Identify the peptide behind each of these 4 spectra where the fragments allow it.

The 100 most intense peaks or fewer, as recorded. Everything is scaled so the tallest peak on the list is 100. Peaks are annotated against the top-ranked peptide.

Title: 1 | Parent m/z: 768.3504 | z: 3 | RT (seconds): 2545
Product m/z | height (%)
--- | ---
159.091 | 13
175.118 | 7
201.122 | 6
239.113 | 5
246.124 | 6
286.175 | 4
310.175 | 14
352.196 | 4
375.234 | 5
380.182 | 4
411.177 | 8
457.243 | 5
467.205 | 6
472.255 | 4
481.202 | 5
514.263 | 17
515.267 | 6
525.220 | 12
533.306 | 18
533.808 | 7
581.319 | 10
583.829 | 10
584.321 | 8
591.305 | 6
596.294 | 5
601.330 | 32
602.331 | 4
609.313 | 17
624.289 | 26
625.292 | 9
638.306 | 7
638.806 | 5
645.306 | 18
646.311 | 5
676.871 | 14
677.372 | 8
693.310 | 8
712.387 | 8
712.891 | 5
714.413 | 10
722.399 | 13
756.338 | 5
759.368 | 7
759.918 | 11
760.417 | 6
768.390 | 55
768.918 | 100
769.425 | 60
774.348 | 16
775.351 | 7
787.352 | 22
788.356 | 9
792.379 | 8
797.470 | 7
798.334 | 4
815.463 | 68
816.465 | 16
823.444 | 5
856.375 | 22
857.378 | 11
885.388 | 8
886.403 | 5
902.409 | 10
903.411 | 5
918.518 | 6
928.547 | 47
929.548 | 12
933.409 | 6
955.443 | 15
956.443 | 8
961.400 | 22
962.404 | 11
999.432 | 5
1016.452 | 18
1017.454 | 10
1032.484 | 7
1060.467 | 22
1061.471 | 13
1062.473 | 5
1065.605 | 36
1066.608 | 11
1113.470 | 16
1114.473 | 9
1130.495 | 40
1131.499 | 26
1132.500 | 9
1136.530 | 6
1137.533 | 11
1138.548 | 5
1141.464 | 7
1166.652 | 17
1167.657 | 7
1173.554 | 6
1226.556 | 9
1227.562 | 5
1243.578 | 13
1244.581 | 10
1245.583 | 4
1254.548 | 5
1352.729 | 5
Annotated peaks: immonium W = 159.09; a(2) = 246.12; y(2) = 310.18; b(3) = 411.18; y(3) = 457.24; b(7)(2+) = 481.20; y(4) = 514.26; y(4) isotope = 515.27; b(4) = 525.22; a(5) = 596.29; b(5) = 624.29; b(5) isotope = 625.29; y(5) = 645.31; y(5) isotope = 646.31; y(6)-H2O = 756.34; y(6) = 774.35; y(6) isotope = 775.35; b(6) = 787.35; b(6) isotope = 788.36; y(7)-NH3 = 885.39; y(7) = 902.41; y(7) isotope = 903.41; a(7) = 933.41; b(7) = 961.40; b(7) isotope = 962.40; y(8)-NH3 = 999.43; y(8) = 1016.45; y(8) isotope = 1017.45; b(8) = 1060.47; b(8) isotope = 1061.47; b(8) 2nd isotope = 1062.47; y(9)-NH3 = 1113.47; y(9)-NH3 isotope = 1114.47; y(9) = 1130.50; y(9) isotope = 1131.50; y(9) 2nd isotope = 1132.50; b(9) = 1173.55; y(10)-NH3 = 1226.56; y(10)-NH3 isotope = 1227.56; y(10) = 1243.58; y(10) isotope = 1244.58; y(10) 2nd isotope = 1245.58
Ranking:
- SWHNVYC(pam)VINNQEMGFYK (confidence 90%)
Modifications: propionamide on C7 | Theoretical neutral mass: 2302.0299 Da | Protein's organism: Homo sapiens

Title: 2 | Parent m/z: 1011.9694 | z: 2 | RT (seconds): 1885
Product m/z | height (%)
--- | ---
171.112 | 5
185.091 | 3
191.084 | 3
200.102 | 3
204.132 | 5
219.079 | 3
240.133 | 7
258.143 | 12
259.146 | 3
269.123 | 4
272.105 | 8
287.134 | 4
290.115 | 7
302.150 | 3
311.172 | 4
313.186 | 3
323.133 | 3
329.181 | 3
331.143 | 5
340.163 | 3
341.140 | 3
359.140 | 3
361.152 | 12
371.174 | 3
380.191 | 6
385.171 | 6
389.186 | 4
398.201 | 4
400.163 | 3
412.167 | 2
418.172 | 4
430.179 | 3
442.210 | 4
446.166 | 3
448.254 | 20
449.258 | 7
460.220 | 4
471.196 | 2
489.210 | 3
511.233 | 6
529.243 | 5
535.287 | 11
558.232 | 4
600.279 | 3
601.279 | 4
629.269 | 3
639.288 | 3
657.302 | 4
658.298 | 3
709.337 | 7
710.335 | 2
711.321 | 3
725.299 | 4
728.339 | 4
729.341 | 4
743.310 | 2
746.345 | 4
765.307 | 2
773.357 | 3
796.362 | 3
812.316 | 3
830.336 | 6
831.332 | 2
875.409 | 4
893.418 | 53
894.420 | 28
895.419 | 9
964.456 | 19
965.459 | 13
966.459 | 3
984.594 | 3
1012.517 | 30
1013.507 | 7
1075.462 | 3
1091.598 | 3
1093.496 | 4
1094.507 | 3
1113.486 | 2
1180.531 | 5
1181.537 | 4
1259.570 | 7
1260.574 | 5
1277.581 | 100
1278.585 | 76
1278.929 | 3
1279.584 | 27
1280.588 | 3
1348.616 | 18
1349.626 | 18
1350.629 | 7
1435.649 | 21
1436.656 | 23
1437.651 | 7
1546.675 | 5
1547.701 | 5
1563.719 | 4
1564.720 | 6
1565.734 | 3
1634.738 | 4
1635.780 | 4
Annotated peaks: b(2) = 171.11; internal PS = 185.09; internal SM-CO = 191.08; internal AQ = 200.10; y(2) = 204.13; internal SM = 219.08; b(3)-H2O = 240.13; b(3) = 258.14; b(3) isotope = 259.15; internal AQS-H2O = 269.12; internal ASM-H2O = 272.11; internal AQS = 287.13; internal ASM = 290.12; internal PFG = 302.15; internal MAQ = 331.14; internal PSC(pam) = 359.14; internal ASMA = 361.15; b(4)-H2O = 371.17; internal APSE = 385.17; b(4) = 389.19; internal SMAQ = 418.17; b(5)-H2O = 442.21; internal PSC(pam)S = 446.17; y(4) = 448.25; y(4) isotope = 449.26; b(5) = 460.22; y(5) = 535.29; y(12)(2+) = 639.29; b(7)-H2O = 657.30; y(6) = 709.34; y(6) isotope = 710.34; b(8)-H2O = 728.34; b(8)-H2O isotope = 729.34; b(8) = 746.35; y(15)-H2O(2+) = 773.36; y(7) = 796.36; y(8)-H2O = 875.41; y(8) = 893.42; y(8) isotope = 894.42; y(8) 2nd isotope = 895.42; y(9) = 964.46; y(9) isotope = 965.46; y(9) 2nd isotope = 966.46; y(10) = 1093.50; y(10) isotope = 1094.51; b(12)-NH3 = 1113.49; y(11) = 1180.53; y(11) isotope = 1181.54; y(12)-H2O = 1259.57; y(12)-H2O isotope = 1260.57; y(12) = 1277.58; y(12) isotope = 1278.59; y(12) 2nd isotope = 1279.58; y(12) 3rd isotope = 1280.59; y(13) = 1348.62; y(13) isotope = 1349.63; y(13) 2nd isotope = 1350.63; y(14) = 1435.65; y(14) isotope = 1436.66; y(14) 2nd isotope = 1437.65; y(15)-NH3 = 1546.68; y(15) = 1563.72; y(15) isotope = 1564.72; y(15) 2nd isotope = 1565.73; y(16) = 1634.74
Ranking:
- VASMAQSAPSEAPSC(pam)SPFGK (confidence 75%)

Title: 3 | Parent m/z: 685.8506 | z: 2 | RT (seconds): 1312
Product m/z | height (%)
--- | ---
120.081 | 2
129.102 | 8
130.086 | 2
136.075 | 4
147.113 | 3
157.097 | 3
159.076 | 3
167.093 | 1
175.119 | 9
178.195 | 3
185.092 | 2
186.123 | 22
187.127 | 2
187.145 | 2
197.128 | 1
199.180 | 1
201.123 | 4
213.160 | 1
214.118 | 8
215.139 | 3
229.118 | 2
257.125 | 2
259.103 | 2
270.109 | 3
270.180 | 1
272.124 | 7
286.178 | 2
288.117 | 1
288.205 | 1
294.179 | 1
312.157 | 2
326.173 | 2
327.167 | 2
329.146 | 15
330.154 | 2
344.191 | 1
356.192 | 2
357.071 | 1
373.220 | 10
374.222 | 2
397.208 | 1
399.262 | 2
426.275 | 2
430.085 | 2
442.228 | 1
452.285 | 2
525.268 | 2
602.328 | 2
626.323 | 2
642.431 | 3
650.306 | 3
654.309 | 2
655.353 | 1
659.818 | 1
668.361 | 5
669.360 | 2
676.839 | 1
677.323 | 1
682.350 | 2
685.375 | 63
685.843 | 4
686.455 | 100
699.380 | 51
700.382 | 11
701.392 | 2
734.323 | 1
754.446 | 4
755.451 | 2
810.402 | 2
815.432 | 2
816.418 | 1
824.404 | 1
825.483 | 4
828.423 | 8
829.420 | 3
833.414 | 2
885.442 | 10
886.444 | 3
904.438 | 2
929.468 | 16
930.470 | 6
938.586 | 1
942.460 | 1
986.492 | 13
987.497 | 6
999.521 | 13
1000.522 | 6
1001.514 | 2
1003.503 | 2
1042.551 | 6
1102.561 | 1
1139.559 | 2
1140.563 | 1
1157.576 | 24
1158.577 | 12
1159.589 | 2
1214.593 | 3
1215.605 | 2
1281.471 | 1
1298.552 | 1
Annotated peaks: y(1) = 175.12; a(2) = 186.12; a(2) isotope = 187.13; internal LT-CO = 187.15; internal LT-H2O = 197.13; internal DL-CO = 201.12; b(2) = 214.12; internal LT = 215.14; internal DL = 229.12; internal PTQ = 327.17; b(3) = 329.15; y(3)-NH3 = 356.19; y(3) = 373.22; y(3) isotope = 374.22; b(4) = 442.23; b(5)-H2O = 525.27; y(5) = 602.33; b(6)-H2O = 654.31; p-H2O(2+) = 676.84; y(6)-NH3 = 682.35; y(6) = 699.38; y(6) isotope = 700.38; y(6) 2nd isotope = 701.39; y(7)-H2O = 810.40; y(7) = 828.42; y(7) isotope = 829.42; y(8) = 929.47; y(8) isotope = 930.47; y(9) = 1042.55; y(10)-H2O = 1139.56; y(10)-H2O isotope = 1140.56; y(10) = 1157.58; y(10) isotope = 1158.58; y(10) 2nd isotope = 1159.59
Ranking:
- (cam)-GVDLTEPTQPTR (confidence 55%)
- GVD(cam)LTEPTQPTR (confidence 5%)
Localization is not certain.

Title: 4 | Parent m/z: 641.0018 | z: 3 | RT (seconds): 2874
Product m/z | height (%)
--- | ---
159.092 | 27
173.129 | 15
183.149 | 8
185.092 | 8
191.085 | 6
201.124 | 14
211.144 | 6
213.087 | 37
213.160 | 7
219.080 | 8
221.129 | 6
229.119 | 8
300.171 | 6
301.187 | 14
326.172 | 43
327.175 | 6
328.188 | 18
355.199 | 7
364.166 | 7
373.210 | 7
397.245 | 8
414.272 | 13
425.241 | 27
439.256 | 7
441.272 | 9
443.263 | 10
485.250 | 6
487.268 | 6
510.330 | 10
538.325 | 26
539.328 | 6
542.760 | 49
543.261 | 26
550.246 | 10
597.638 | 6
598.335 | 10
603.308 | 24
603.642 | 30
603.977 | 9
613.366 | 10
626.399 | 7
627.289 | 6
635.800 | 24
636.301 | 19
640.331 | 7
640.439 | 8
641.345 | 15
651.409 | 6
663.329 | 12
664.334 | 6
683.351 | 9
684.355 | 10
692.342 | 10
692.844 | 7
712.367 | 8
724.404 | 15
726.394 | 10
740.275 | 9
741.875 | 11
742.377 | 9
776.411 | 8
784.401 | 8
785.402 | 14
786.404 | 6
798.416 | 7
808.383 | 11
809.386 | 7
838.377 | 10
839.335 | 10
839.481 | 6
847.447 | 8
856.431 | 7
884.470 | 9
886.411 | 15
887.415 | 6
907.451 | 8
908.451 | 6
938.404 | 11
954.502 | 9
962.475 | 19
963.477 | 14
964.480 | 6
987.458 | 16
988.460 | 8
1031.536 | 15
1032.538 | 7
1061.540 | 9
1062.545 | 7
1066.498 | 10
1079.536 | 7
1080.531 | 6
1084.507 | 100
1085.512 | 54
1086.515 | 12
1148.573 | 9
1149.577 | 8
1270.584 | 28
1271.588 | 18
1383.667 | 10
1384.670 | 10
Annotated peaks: immonium W = 159.09; y(3)(2+) = 173.13; a(2) = 183.15; internal PD-CO = 185.09; internal DI-CO = 201.12; b(2) = 211.14; internal PD = 213.09; internal IV = 213.16; internal DI = 229.12; internal LW = 300.17; b(3) = 326.17; b(3) isotope = 327.18; internal DIV = 328.19; internal PDIV = 425.24; b(4) = 439.26; internal DIVL = 441.27; a(5) = 510.33; b(5) = 538.33; b(5) isotope = 539.33; y(9)(2+) = 542.76; y(9)(2+) isotope = 543.26; y(15)(3+) = 603.31; y(15)(3+) isotope = 603.64; y(15)(3+) 2nd isotope = 603.98; y(10)-NH3(2+) = 627.29; y(10)(2+) = 635.80; y(10)(2+) isotope = 636.30; b(6) = 651.41; y(11)(2+) = 692.34; y(11)(2+) isotope = 692.84; y(6) = 712.37; internal PDIVLW = 724.40; y(12)(2+) = 741.88; y(12)(2+) isotope = 742.38; y(13)(2+) = 798.42; y(7) = 886.41; y(7) isotope = 887.42; y(8) = 987.46; y(8) isotope = 988.46; y(9)-H2O = 1066.50; y(9) = 1084.51; y(9) isotope = 1085.51; y(9) 2nd isotope = 1086.52; y(10) = 1270.58; y(10) isotope = 1271.59; y(11) = 1383.67; y(11) isotope = 1384.67
Ranking:
- IPDIVLWPTC(pam)HDDVVK (confidence 90%)
Modifications: propionamide on C10 | Theoretical neutral mass: 1919.9815 Da | Protein's organism: Homo sapiens

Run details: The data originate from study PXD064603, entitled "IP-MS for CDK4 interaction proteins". Source organism: Homo sapiens. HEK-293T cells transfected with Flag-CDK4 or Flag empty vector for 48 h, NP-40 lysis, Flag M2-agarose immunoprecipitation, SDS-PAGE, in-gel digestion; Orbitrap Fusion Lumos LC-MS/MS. Recorded for this sample: strain: HEK-293T; material: cells; genotype: Flag empty vector; treatment: anti-Flag immunoprecipitation; time: 48 h after transfection; extract: Flag M2-agarose pull-down, SDS-PAGE. The peptides come from proteins digested with trypsin. Recorded with HCD fragmentation (instrument: Orbitrap Fusion Lumos).